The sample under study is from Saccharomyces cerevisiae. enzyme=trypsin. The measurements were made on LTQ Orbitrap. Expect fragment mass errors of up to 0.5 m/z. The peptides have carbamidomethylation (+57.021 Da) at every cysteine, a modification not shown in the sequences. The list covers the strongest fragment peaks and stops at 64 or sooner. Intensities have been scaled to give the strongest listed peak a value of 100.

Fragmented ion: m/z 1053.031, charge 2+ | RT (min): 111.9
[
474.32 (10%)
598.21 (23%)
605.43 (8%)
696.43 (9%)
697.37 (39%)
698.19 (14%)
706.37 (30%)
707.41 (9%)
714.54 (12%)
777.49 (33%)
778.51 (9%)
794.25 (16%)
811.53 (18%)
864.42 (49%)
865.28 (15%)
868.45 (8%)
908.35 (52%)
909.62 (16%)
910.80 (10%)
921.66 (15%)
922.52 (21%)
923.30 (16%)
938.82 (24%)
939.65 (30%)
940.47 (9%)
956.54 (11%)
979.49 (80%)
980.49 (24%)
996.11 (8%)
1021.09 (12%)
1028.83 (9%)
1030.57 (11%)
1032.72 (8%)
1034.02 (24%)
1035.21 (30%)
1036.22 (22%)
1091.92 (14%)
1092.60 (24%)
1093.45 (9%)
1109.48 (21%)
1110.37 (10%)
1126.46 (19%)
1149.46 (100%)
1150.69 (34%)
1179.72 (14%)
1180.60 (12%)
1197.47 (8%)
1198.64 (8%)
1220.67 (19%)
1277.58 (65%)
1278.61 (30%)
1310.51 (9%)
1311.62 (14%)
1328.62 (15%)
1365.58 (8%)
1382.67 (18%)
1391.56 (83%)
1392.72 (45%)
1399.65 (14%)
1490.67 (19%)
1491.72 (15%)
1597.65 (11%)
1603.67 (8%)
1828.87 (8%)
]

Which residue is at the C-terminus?
That is lysine (K).

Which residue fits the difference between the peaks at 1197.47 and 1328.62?
The gap equals 131.15 and corresponds to methionine (M), which has a residue mass of 131.04.

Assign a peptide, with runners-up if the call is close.
GNIGCLVNGAGLAMATMDVIK [very strong]

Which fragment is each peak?
474.32 -> y4, 598.21 -> b6-NH3, 605.43 -> y5, 696.43 -> b7-H2O or y14²⁺, 697.37 -> b7-NH3, 698.19 -> b7-NH3+i, 706.37 -> y6, 707.41 -> y6+i, 777.49 -> y7, 778.51 -> y7+i, 868.45 -> b9-NH3, 908.35 -> y8, 956.54 -> b10, 979.49 -> y9, 980.49 -> y9+i, 1092.60 -> y10, 1093.45 -> y10+i, 1109.48 -> b12-NH3, 1110.37 -> b12-NH3+i, 1126.46 -> b12, 1149.46 -> y11, 1197.47 -> b13, 1198.64 -> b13+i, 1220.67 -> y12, 1277.58 -> y13, 1278.61 -> y13+i, 1310.51 -> b14-H2O, 1311.62 -> b14-NH3, 1328.62 -> b14, 1382.67 -> b15-NH3, 1391.56 -> y14, 1392.72 -> y14+i, 1399.65 -> b15, 1490.67 -> y15, 1491.72 -> y15+i, 1603.67 -> y16, 1828.87 -> b19-NH3